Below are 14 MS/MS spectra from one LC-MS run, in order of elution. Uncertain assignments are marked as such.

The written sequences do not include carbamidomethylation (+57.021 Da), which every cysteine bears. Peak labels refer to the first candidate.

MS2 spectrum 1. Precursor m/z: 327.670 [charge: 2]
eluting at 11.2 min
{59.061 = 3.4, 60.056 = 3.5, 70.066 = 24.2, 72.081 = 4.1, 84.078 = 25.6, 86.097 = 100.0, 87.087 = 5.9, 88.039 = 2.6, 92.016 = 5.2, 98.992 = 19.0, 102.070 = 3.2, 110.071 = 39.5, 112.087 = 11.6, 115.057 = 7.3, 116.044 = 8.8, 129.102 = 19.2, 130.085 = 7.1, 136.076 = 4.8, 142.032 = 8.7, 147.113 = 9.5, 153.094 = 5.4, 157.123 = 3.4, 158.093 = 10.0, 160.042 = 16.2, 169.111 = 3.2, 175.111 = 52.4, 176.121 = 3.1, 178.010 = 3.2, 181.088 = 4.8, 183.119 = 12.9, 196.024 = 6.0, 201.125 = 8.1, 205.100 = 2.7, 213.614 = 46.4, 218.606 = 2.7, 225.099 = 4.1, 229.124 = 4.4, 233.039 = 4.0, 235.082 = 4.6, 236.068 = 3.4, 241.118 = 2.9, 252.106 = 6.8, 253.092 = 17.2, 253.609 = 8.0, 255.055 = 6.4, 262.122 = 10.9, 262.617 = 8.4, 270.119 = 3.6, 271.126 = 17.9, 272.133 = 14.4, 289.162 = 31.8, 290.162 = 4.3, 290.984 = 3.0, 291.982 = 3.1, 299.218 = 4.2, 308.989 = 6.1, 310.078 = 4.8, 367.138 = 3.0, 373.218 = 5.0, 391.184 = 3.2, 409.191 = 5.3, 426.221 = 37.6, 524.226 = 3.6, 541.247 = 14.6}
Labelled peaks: 70.066: immonium P, 112.087: immonium R-NH3, 158.093: y(1)-NH3, 272.133: y(2)-NH3, 289.162: y(2)
Proposed peptides:
* GPPGGNR (toss-up)

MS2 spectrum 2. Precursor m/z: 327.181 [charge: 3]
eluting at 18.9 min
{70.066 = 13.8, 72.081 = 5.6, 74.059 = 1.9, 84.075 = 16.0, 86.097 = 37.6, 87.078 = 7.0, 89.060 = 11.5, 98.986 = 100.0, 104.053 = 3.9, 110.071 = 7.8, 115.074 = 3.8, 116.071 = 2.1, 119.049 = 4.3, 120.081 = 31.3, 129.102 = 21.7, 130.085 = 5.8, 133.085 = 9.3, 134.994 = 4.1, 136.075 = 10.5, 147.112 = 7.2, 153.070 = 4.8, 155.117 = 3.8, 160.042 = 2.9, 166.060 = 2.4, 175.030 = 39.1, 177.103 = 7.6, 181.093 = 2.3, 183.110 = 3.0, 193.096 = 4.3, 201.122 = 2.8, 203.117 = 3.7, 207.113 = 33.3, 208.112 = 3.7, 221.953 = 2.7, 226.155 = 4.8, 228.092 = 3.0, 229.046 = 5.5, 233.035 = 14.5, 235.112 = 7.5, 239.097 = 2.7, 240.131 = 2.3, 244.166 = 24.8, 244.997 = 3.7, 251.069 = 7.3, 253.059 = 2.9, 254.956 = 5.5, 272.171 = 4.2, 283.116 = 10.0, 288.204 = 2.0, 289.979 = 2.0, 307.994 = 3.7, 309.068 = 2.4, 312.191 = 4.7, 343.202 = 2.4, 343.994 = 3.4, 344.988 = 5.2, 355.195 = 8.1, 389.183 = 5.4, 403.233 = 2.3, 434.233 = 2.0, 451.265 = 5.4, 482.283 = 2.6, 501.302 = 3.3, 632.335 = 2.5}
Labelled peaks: 70.066: immonium P, 74.059: y(1)++, 86.097: immonium L/I, 104.053: immonium M, 120.081: immonium F, 129.102: y(1)-H2O, 130.085: y(1)-NH3, 147.112: y(1), 183.110: b(2)-H2O, 201.122: b(2), 226.155: y(2)-H2O, 244.166: y(2), 355.195: y(3)-H2O, 389.183: int. MKE, 501.302: y(4), 632.335: y(5)
Proposed peptides:
* LSFMKEPK (near certain)
Source protein: Ankyrin-2 (Ank2, Q8C8R3) | Location: 1395-1402

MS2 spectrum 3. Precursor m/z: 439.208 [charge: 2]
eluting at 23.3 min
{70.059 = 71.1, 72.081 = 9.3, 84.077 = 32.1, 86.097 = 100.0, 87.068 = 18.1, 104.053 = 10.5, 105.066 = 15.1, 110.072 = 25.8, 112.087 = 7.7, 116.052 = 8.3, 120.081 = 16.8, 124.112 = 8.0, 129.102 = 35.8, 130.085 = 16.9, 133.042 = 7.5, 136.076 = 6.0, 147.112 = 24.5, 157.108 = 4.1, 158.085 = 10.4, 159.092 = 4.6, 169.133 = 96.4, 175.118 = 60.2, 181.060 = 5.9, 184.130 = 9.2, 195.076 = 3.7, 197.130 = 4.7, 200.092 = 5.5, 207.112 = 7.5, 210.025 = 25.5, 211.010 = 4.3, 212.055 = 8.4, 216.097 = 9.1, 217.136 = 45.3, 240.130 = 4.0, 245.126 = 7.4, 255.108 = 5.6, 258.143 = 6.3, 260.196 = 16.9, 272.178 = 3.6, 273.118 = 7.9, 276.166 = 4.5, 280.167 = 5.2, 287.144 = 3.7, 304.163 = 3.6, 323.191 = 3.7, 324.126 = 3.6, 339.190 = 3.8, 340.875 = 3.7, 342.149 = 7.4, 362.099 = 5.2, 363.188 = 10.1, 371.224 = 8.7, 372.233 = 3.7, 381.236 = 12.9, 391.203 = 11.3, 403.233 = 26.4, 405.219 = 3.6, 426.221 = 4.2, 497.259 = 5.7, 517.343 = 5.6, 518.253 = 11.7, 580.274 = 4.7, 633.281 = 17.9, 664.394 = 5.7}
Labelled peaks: 86.097: immonium L/I, 104.053: immonium M, 112.087: immonium R-NH3, 157.108: y(1)-H2O, 175.118: y(1), 217.136: a(2), 273.118: y(2)-NH3, 342.149: b(3)-H2O, 362.099: int. MDD, 403.233: y(3), 518.253: y(4), 633.281: y(5)
Proposed peptides:
* LMDDLDR (likely)
* MIDDEVR (long shot)

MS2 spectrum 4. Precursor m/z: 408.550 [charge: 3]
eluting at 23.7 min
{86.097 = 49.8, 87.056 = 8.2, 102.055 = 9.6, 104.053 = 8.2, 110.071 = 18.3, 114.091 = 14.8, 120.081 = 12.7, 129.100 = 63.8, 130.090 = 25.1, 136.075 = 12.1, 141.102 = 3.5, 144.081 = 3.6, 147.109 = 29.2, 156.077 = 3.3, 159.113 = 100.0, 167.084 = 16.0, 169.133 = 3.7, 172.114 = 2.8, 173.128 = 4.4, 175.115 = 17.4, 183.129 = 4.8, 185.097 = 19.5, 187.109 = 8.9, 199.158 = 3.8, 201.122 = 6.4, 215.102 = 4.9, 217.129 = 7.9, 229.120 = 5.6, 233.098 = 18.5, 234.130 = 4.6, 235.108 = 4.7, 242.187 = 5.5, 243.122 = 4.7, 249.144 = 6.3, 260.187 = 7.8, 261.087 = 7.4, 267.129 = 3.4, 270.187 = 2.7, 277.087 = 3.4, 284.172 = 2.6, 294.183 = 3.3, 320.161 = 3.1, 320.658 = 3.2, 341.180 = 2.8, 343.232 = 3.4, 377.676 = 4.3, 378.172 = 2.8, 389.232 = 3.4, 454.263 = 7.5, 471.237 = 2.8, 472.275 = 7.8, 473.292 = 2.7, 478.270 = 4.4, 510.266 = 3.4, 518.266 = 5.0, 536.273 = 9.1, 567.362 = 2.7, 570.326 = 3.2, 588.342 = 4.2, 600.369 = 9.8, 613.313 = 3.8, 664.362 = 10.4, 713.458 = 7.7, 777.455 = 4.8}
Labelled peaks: 86.097: immonium L/I, 102.055: immonium E, 104.053: immonium M, 159.113: a(2), 187.109: b(2), 242.187: y(2)-H2O, 343.232: y(3)-CH4SO, 389.232: y(6)++, 472.275: y(4)-CH4SO, 510.266: y(8)-H2O++, 518.266: y(4)-H2O, 536.273: y(4), 600.369: y(5)-CH4SO, 664.362: y(5), 713.458: y(6)-CH4SO, 777.455: y(6)
Proposed peptides:
* SVEMLKEM[+15.9949]IK (very likely)
Source protein: Pyruvate kinase PKM (Pkm, P52480) | Location: 57-66

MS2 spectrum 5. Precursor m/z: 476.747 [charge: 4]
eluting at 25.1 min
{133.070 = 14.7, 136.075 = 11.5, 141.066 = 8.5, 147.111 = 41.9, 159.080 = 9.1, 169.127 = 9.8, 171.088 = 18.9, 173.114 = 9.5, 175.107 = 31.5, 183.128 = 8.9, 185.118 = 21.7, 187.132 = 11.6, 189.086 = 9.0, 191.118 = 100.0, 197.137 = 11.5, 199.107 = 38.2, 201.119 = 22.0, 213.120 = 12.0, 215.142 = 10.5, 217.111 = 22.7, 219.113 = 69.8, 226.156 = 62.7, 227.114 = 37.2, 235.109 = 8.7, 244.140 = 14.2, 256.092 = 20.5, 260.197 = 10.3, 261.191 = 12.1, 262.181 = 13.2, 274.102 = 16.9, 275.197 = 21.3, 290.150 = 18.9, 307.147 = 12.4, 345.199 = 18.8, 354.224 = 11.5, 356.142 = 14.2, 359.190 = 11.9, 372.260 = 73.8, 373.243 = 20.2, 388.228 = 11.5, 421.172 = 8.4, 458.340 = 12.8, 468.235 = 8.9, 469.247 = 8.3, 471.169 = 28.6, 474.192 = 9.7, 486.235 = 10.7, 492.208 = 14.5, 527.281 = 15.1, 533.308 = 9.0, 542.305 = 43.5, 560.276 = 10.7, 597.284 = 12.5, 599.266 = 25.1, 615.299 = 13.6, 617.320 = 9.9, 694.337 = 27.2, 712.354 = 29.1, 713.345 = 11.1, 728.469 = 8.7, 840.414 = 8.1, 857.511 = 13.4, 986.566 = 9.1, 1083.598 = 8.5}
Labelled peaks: 147.111: y(1), 191.118: a(2), 219.113: b(2), 256.092: int. ASD-H2O, 274.102: int. ASD, 290.150: b(3), 372.260: y(3), 421.172: int. FASD, 471.169: int. DPEE, 474.192: b(5)-H2O, 492.208: b(5), 533.308: y(9)-H2O++, 542.305: y(9)++, 599.266: int. PEEDK, 712.354: int. PEEDKI, 728.469: y(6), 857.511: y(7), 1083.598: y(9)
Proposed peptides:
* AFASDITDPEEDKIPKK (near certain)
Source protein: S-arrestin (Sag, P20443) | Location: 152-168

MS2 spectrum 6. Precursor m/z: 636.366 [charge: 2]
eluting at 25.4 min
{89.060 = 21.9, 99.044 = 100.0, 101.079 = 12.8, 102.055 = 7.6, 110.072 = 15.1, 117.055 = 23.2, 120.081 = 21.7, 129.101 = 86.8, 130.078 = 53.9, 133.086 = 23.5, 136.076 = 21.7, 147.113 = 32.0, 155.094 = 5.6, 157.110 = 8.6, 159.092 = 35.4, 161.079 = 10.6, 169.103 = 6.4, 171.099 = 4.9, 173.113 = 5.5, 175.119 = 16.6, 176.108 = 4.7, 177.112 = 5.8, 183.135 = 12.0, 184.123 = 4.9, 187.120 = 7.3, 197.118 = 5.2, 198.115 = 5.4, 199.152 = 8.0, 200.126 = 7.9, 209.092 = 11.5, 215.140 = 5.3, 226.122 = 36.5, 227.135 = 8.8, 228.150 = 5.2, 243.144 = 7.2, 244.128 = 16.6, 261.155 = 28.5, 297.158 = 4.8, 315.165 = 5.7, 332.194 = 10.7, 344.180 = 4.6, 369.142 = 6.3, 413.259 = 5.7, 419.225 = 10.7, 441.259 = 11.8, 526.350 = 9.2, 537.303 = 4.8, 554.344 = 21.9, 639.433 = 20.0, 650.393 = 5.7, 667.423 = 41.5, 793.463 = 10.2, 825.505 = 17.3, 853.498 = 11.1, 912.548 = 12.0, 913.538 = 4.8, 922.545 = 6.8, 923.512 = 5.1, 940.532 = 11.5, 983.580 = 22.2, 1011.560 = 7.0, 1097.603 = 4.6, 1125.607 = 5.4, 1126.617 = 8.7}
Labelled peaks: 129.101: y(1)-H2O, 147.113: y(1), 159.092: immonium W, 243.144: y(2)-H2O, 244.128: y(2)-NH3, 261.155: y(2), 315.165: y(3)-NH3, 332.194: y(3), 413.259: a(4), 419.225: y(4), 441.259: b(4), 554.344: b(5), 639.433: a(6), 650.393: b(6)-NH3, 667.423: b(6), 825.505: a(7), 853.498: b(7), 912.548: y(8)-H2O, 923.512: b(8)-NH3, 940.532: b(8), 983.580: a(9), 1011.560: b(9), 1097.603: y(10)-H2O, 1125.607: b(10)
Proposed peptides:
* RGQVLLWSANK (near certain)
Source protein: Rod cGMP-specific 3',5'-cyclic phosphodiesterase subunit beta (Pde6b, P23440) | Location: 235-245

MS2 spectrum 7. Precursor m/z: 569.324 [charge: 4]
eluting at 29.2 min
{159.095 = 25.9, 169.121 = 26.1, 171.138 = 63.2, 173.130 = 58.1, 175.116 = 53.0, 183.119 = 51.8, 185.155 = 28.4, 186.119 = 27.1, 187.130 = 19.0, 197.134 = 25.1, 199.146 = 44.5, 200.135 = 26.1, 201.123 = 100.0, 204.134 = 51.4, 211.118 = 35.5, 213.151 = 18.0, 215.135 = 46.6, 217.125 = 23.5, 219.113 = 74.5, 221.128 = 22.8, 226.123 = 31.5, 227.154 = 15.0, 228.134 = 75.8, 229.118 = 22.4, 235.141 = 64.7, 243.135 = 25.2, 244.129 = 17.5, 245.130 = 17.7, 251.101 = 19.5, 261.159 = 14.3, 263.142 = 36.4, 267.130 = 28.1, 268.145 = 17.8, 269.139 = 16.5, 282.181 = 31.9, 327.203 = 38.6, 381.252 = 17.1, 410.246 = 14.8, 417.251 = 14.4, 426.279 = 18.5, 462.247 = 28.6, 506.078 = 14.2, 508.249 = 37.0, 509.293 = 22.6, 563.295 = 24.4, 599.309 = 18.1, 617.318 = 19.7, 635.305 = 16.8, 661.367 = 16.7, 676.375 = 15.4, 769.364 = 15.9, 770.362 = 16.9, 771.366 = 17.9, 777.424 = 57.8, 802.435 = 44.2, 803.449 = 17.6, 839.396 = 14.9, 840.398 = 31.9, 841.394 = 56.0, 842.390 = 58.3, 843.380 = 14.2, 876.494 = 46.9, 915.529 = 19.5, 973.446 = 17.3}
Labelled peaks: 186.119: y(4)-NH3++, 204.134: y(2), 228.134: b(2), 243.135: y(5)-H2O++, 327.203: b(3), 426.279: b(4), 599.309: y(6)-H2O, 617.318: y(6), 661.367: y(12)++, 802.435: y(8), 915.529: y(9)
Proposed peptides:
* VQVVVTVLDYDKIGKNDAIGK (very likely)
Source protein: Synaptotagmin-1 (Syt1, P46096) | Location: 355-375

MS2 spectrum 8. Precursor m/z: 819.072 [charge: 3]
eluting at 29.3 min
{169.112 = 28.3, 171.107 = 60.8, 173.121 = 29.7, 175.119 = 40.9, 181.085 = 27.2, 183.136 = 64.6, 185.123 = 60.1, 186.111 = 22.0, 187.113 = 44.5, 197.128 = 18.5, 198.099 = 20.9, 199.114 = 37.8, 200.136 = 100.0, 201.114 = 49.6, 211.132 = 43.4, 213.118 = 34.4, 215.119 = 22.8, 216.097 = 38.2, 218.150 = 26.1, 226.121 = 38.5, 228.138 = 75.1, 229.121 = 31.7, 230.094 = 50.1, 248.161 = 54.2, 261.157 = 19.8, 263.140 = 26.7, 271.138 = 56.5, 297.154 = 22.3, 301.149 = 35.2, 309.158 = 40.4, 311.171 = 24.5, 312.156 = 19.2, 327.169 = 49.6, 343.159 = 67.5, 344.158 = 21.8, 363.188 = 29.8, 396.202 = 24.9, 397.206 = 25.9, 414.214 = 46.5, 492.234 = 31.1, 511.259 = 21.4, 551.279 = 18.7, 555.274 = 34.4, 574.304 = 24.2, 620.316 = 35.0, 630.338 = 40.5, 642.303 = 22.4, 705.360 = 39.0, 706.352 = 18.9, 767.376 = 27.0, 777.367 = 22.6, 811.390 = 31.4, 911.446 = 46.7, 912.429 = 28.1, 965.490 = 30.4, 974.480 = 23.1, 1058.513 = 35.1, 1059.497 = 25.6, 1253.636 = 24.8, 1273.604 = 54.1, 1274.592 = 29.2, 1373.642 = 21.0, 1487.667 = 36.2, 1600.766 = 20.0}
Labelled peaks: 200.136: a(3), 228.138: b(3), 248.161: y(2), 343.159: b(4), 363.188: y(3), 492.234: y(4), 511.259: b(6)-H2O, 555.274: int. PTQID, 620.316: y(5), 911.446: y(8), 1058.513: y(9), 1273.604: y(11), 1600.766: y(14)
Proposed peptides:
* LGGDVSPTQIDVSQFGSFKEDTK (very likely)
Source protein: Microtubule-associated protein 1B (Map1b, P14873) | Location: 1492-1514

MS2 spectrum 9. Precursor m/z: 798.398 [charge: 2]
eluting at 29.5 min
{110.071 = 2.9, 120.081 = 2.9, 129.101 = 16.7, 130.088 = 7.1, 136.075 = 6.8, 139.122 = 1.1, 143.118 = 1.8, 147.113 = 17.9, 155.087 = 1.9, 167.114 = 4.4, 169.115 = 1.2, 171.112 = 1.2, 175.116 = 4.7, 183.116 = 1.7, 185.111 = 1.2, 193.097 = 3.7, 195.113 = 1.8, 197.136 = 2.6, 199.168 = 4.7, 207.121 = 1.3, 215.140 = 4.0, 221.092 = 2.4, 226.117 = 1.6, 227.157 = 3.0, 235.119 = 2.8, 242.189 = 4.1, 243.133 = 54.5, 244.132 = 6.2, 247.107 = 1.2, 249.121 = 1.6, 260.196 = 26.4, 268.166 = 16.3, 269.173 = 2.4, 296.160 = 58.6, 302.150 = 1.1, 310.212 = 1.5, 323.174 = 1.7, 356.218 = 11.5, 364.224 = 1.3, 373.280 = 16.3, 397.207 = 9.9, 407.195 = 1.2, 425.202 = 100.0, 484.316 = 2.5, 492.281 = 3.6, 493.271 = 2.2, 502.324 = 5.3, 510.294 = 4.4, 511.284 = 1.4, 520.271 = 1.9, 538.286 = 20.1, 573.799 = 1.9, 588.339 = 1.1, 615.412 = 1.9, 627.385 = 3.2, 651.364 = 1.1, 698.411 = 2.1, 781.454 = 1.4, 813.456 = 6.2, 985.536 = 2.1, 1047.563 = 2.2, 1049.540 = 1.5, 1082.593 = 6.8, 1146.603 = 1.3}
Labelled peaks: 120.081: immonium F, 136.075: immonium Y, 175.116: y(1), 193.097: a(2), 221.092: b(2), 573.799: y(10)++, 627.385: y(5), 698.411: y(6), 781.454: y(7)-CH4SO, 985.536: y(9)-CH4SO, 1049.540: y(9), 1082.593: y(10)-CH4SO, 1146.603: y(10)
Proposed peptides:
* GYAGTPGFM[+15.9949]APELLR (very likely)
Source protein: Rhodopsin kinase GRK1 (Grk1, Q9WVL4) | Location: 351-365

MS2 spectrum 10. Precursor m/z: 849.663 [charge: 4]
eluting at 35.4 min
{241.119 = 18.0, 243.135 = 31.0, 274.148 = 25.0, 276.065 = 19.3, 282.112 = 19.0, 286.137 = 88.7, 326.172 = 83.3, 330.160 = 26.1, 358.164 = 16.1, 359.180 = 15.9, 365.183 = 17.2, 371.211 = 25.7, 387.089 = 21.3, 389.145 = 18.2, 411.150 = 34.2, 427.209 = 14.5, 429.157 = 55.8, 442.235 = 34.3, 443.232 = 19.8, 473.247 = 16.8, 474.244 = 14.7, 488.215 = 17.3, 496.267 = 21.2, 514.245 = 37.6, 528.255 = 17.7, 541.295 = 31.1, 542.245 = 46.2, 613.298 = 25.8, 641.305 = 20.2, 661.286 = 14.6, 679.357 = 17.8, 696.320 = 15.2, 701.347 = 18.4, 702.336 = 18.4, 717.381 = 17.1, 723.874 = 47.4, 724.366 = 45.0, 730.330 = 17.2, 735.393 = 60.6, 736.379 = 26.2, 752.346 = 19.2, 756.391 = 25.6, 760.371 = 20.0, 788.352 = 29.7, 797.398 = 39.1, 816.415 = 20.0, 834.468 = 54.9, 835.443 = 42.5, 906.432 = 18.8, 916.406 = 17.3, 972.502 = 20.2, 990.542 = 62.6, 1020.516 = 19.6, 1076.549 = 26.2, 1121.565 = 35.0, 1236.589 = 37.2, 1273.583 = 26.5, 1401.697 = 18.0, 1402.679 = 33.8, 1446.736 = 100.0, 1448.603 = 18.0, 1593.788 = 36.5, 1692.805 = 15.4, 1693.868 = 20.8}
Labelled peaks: 286.137: b(3), 326.172: int. PLD, 371.211: y(3), 389.145: int. DCL, 429.157: int. PDSE, 442.235: y(4), 488.215: int. DCLV, 528.255: b(5), 541.295: y(5), 542.245: int. PDSEI, 613.298: int. PLDMGV, 717.381: y(7)-H2O, 723.874: y(14)++, 735.393: y(7), 797.398: y(15)++, 834.468: y(8), 916.406: b(8), 990.542: y(10), 1121.565: y(11), 1236.589: y(12), 1446.736: y(14), 1593.788: y(15)
Proposed peptides:
* DAVLEDCLVM[+15.9949]PDSEIVFPLDMGVVGHVAHSK (very likely)
Source protein: Rod cGMP-specific 3',5'-cyclic phosphodiesterase subunit alpha (Pde6a, P27664) | Location: 118-148

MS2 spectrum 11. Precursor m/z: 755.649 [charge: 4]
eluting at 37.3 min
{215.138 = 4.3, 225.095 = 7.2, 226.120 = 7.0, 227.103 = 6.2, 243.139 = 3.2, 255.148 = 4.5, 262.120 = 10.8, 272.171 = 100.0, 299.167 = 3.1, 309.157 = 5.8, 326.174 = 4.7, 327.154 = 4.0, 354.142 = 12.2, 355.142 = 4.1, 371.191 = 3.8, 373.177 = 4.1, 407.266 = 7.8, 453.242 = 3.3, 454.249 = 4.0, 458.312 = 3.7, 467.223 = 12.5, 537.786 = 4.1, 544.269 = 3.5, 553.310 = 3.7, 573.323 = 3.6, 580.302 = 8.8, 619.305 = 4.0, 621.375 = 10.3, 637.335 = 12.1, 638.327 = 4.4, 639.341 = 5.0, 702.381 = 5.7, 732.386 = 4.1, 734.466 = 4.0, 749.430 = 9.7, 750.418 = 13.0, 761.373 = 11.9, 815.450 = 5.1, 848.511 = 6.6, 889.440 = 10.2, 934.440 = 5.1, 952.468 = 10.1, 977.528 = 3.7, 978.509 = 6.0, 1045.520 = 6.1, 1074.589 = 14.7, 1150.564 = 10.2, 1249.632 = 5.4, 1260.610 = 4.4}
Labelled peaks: 215.138: int. TL, 225.095: b(2), 226.120: int. PQ, 255.148: y(2)-NH3, 272.171: y(2), 354.142: b(3), 467.223: b(4), 580.302: b(5), 637.335: b(6), 639.341: int. PQTLAQ, 750.418: b(7), 761.373: y(7), 889.440: y(8), 952.468: b(9), 977.528: y(19)-NH3++, 1045.520: y(10), 1260.610: b(12)-H2O
Proposed peptides:
* SHEILGISDPQTLAQVLTAGVQSSLSDPR (very likely)
Source protein: Retinol-binding protein 3 (Rbp3, P49194) | Location: 58-86

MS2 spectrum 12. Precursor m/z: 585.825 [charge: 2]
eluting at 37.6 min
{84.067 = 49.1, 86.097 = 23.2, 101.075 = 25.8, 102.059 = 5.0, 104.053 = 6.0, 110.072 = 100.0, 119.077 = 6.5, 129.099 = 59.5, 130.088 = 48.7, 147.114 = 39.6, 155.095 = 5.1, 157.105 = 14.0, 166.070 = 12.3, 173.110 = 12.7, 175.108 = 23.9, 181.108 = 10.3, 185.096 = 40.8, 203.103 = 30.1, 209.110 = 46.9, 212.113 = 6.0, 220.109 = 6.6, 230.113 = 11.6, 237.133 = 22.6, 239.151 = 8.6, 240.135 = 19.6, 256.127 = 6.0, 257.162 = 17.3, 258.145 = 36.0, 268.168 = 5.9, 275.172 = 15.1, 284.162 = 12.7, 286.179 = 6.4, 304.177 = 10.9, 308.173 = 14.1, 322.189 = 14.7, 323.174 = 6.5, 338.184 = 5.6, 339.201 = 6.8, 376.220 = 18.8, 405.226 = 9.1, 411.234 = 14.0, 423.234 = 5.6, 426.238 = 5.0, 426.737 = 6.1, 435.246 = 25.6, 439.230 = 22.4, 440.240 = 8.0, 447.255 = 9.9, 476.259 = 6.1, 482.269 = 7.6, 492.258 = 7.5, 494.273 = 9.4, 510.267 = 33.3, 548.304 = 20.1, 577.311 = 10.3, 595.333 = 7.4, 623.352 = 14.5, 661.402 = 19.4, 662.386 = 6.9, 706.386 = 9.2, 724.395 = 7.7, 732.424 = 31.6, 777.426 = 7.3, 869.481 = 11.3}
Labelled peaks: 86.097: immonium L/I, 130.088: y(1)-NH3, 147.114: y(1), 447.255: b(4), 492.258: y(4)-H2O, 510.267: y(4), 548.304: b(5), 577.311: parent-NH3++, 623.352: y(5), 661.402: b(6), 706.386: y(6)-H2O, 724.395: y(6)
Proposed peptides:
* GYLLTLDFTK (very likely)
Source protein: Lysosome-associated membrane glycoprotein 1 (Lamp1, Q3TX84) | Location: 91-100

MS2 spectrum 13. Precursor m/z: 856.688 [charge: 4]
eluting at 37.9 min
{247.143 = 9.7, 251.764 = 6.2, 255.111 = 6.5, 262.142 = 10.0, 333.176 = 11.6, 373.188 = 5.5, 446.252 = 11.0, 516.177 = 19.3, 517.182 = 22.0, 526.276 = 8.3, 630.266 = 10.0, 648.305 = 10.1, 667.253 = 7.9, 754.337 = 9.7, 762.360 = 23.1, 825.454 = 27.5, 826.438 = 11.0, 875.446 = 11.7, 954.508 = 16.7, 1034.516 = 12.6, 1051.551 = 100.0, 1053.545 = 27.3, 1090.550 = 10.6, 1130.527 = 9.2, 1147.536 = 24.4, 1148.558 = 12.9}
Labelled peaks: 262.142: y(2), 333.176: y(3), 762.360: y(7), 875.446: y(8), 1090.550: y(10), 1130.527: y(11)-NH3
Proposed peptides:
* TIQNNFFDSSKQEAIDVLLLGNTLNSDLADK (toss-up)

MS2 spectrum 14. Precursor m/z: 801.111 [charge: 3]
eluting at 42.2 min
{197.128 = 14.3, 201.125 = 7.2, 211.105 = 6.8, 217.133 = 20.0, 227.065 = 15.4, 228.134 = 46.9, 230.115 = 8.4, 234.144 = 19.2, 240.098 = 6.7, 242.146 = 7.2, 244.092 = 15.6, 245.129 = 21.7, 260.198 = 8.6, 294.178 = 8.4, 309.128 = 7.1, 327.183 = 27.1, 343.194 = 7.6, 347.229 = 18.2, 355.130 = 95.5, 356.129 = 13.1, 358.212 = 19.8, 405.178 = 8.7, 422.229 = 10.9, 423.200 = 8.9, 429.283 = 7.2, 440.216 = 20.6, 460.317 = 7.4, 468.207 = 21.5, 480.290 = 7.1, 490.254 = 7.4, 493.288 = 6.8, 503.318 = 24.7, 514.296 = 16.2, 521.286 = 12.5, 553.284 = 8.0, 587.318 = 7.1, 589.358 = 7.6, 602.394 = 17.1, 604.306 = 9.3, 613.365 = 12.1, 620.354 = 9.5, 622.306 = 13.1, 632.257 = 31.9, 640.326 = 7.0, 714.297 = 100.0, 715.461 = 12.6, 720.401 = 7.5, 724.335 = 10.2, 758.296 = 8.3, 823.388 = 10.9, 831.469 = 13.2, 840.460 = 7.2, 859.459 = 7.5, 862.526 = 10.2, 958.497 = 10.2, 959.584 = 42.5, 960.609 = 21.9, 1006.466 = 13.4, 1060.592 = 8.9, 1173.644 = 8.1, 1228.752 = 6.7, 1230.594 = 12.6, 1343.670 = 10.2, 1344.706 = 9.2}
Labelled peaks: 227.065: b(2), 234.144: y(2), 309.128: int. NHG, 347.229: y(3), 355.130: b(3), 358.212: int. PFL, 440.216: a(4), 468.207: b(4), 503.318: y(5), 602.394: y(6), 613.365: int. PFLVGV, 715.461: y(7), 724.335: b(6), 823.388: b(7), 862.526: y(8), 959.584: y(9), 1228.752: y(12), 1230.594: b(11), 1343.670: b(12)
Proposed peptides:
* [-17.0265]-QDQIQQVVNHGLVPFLVGVLSK (near certain)
Source protein: Importin subunit alpha-1 (Kpna2, P52293) | Location: 367-388

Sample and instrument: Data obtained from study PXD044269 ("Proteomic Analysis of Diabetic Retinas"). Sample from Mus musculus. Conditions of this sample: strain: C57BL/6J; material: retina; extract: global proteome (no glycan enrichment). Proteins were subjected to digestion with trypsin. Source instrument: LTQ Orbitrap Velos.